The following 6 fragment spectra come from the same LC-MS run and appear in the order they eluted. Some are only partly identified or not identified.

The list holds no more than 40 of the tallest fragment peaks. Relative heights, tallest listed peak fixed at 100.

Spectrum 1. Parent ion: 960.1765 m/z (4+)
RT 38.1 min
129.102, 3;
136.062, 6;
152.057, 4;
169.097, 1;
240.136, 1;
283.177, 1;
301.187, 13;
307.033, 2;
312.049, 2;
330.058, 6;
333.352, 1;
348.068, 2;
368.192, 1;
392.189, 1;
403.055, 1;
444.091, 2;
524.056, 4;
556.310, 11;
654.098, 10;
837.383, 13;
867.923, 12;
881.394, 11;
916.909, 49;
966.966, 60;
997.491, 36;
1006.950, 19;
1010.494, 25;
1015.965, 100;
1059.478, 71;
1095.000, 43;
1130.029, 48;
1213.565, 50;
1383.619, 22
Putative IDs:
#1 AKPAAQSEEETATS(ph)PAASPTPQSAERS(ph)PSQEPSAPGK (toss-up)
#2 AKPAAQSEEETATS(ph)PAASPTPQS(ph)AERSPSQEPSAPGK (long shot)
#3 AKPAAQS(ph)EEETATSPAASPTPQSAERS(ph)PSQEPSAPGK (long shot)
Localization is not certain.
Measured neutral mass: 3836.677 Da
Fragment ions, assuming the first:
129.102, 3 "y1-H2O";
136.062, 6 "?";
152.057, 4 "?";
169.097, 1 "internal PA";
240.136, 1 "internal PAA";
283.177, 1 "y3-H2O";
301.187, 13 "y3";
307.033, 2 "?";
312.049, 2 "?";
330.058, 6 "?";
333.352, 1 "?";
348.068, 2 "?";
368.192, 1 "internal PAAQ";
392.189, 1 "?";
403.055, 1 "?";
444.091, 2 "?";
524.056, 4 "?";
556.310, 11 "y6";
654.098, 10 "?";
837.383, 13 "?";
867.923, 12 "y17-H3PO4 2+";
881.394, 11 "?";
916.909, 49 "y17 2+";
966.966, 60 "y19-H3PO4 2+";
997.491, 36 "y10";
1006.950, 19 "y19-H2O 2+";
1010.494, 25 "y20-H3PO4 2+";
1015.965, 100 "y19 2+";
1059.478, 71 "y20 2+";
1095.000, 43 "y21 2+";
1130.029, 48 "?";
1213.565, 50 "b12";
1383.619, 22 "b14-H3PO4"

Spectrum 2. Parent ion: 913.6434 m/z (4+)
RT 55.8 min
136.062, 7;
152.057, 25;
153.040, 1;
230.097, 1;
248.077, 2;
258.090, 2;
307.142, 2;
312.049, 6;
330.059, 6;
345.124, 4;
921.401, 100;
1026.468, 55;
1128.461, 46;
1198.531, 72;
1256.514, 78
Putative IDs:
#1 ALGC(cam)HPS(ph)PEVQPC(cam)SPLPSGEDAHAELDSPAASC(cam)K (toss-up)
Measured neutral mass: 3650.544 Da
Fragment ions:
136.062, 7 "?";
152.057, 25 "?";
153.040, 1 "?";
230.097, 1 "internal PC(cam)-CO";
248.077, 2 "?";
258.090, 2 "internal PC(cam)";
307.142, 2 "y2";
312.049, 6 "?";
330.059, 6 "?";
345.124, 4 "internal PC(cam)S";
921.401, 100 "y18 2+";
1026.468, 55 "y20 2+";
1128.461, 46 "b10";
1198.531, 72 "y23 2+";
1256.514, 78 "b11"

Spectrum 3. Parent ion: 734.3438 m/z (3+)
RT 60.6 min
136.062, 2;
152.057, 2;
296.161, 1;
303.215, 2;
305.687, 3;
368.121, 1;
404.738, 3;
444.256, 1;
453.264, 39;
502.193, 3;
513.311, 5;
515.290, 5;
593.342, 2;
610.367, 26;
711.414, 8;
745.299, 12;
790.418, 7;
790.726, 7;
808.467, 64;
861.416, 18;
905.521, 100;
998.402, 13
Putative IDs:
#1 SLS(ph)PSPDSSTAADPPTPPQLR (toss-up)
#2 S(ph)LSPSPDSSTAADPPTPPQLR (long shot)
#3 SLSPS(ph)PDSSTAADPPTPPQLR (long shot)
Localization is not certain.
Taxon: Mus musculus
Measured neutral mass: 2200.010 Da
Fragment ions, assuming the first:
136.062, 2 "?";
152.057, 2 "?";
296.161, 1 "internal PPT";
303.215, 2 "?";
305.687, 3 "y5 2+";
368.121, 1 "b3";
404.738, 3 "y7 2+";
444.256, 1 "y8-H2O 2+";
453.264, 39 "y8 2+";
502.193, 3 "?";
513.311, 5 "y4";
515.290, 5 "?";
593.342, 2 "y5-NH3";
610.367, 26 "y5";
711.414, 8 "y6";
745.299, 12 "?";
790.418, 7 "?";
790.726, 7 "?";
808.467, 64 "y7";
861.416, 18 "?";
905.521, 100 "y8";
998.402, 13 "?"

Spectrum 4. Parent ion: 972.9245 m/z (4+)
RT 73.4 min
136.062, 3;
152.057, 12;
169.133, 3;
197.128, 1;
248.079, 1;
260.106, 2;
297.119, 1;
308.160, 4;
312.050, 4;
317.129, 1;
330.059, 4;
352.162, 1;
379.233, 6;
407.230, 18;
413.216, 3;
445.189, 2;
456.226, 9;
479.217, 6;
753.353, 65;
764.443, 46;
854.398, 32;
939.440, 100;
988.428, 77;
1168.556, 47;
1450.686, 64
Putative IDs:
#1 (pyro)-QVPVMQGAGMQGASMQGGSQPGGFS(ph)PGQSQVTPQDHEK (toss-up)
Measured neutral mass: 3887.669 Da
Fragment ions:
136.062, 3 "?";
152.057, 12 "?";
169.133, 3 "internal VP-CO";
197.128, 1 "internal VP";
248.079, 1 "?";
260.106, 2 "internal MQ";
297.119, 1 "?";
308.160, 4 "b3";
312.050, 4 "?";
317.129, 1 "internal MQG";
330.059, 4 "?";
352.162, 1 "?";
379.233, 6 "a4";
407.230, 18 "b4";
413.216, 3 "y3";
445.189, 2 "?";
456.226, 9 "internal PVMQ";
479.217, 6 "?";
753.353, 65 "y6";
764.443, 46 "?";
854.398, 32 "y7";
939.440, 100 "y18-H3PO4 2+";
988.428, 77 "y18 2+";
1168.556, 47 "y10";
1450.686, 64 "y13"

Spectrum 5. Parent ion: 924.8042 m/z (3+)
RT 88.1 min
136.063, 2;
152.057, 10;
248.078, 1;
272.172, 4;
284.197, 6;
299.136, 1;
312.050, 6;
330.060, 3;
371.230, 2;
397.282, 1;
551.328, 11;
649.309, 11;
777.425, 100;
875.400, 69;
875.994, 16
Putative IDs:
#1 GILIS(ph)PAKSPPIDLTQSVPEPLS(ph)PR (long shot)
#2 GILISPAKS(ph)PPIDLTQSVPEPLS(ph)PR (long shot)
Localization is not certain.
Measured neutral mass: 2771.391 Da
Fragment ions, assuming the first:
136.063, 2 "?";
152.057, 10 "?";
248.078, 1 "?";
272.172, 4 "y2";
284.197, 6 "b3";
299.136, 1 "?";
312.050, 6 "?";
330.060, 3 "?";
371.230, 2 "?";
397.282, 1 "b4";
551.328, 11 "y5-H3PO4";
649.309, 11 "y5";
777.425, 100 "y7-H3PO4";
875.400, 69 "y7";
875.994, 16 "?"

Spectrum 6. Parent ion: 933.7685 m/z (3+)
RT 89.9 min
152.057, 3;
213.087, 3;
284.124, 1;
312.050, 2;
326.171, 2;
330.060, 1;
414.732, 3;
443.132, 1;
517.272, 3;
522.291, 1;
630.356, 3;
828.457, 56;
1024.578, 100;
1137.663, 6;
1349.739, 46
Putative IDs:
#1 S(ph)QFFEQGSSDSVAPDLPVPTLSAPSR (likely)
Measured neutral mass: 2798.284 Da
Fragment ions:
152.057, 3 "?";
213.087, 3 "internal PD";
284.124, 1 "internal APD";
312.050, 2 "?";
326.171, 2 "internal PDL";
330.060, 1 "?";
414.732, 3 "y8 2+";
443.132, 1 "b3";
517.272, 3 "y5";
522.291, 1 "internal PDLPV";
630.356, 3 "y6";
828.457, 56 "y8";
1024.578, 100 "y10";
1137.663, 6 "y11";
1349.739, 46 "y13"

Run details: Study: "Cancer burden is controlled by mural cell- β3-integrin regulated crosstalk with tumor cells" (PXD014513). Organism(s): Mus musculus. The study asks how beta3-integrin on mural cells (pericytes) controls paracrine crosstalk with tumor cells. Phosphoproteomes were compared between wild-type and beta3-integrin-null pericytes, and between B16F0 melanoma cells treated for 24 hours with conditioned medium from wild-type or beta3-integrin-null pericytes. Lysis in 8 M urea, dilution to 2 M with HEPES, trypsin digestion, Oasis-HLB desalting, TiO2 phosphopeptide enrichment; LC-MS/MS on Q Exactive Plus. Digestion enzyme: trypsin. The data come from Q Exactive Plus.